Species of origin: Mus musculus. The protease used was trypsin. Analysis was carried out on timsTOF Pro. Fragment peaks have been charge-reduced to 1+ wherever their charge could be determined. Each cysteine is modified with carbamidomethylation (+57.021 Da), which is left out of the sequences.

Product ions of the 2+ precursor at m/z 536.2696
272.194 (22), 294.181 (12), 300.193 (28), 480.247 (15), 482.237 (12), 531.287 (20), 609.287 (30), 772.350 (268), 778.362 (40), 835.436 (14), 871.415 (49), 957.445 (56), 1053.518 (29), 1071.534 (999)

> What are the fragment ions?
{"272.194": "a2", "294.181": "y2", "300.193": "b2", "480.247": "y4", "609.287": "y5", "772.350": "y6", "778.362": "b6", "871.415": "y7", "1071.534": "precursor"}

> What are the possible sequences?
K[Lactyl]VYEADFK, good, 90%

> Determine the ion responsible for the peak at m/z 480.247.
m/z 480.247 is labelled y4, which refers to the last 4 residues (ADFK), charge 1+.